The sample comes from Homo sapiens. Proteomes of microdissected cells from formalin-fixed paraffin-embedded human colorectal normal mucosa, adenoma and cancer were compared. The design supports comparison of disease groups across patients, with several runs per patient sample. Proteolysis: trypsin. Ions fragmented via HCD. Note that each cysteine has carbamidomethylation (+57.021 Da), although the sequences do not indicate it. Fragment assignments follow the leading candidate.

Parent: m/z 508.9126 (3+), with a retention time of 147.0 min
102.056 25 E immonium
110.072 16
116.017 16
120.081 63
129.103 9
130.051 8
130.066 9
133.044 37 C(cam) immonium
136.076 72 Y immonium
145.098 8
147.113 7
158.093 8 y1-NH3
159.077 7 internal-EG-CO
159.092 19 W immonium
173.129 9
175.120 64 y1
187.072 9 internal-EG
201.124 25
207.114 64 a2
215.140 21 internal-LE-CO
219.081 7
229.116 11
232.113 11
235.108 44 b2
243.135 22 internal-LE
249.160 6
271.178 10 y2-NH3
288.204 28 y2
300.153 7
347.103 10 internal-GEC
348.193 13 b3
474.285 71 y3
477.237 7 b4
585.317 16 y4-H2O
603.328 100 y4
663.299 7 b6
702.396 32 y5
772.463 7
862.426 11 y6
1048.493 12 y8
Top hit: AYLEGECVEWLR (prob. 99%)
Bonds covered: 9 of 11 | Source protein: HLA class I histocompatibility antigen, B alpha chain (HLA-B, P01889) | Position in protein: 182-193 | Species: Homo sapiens | Precursor neutral mass: 1523.716 Da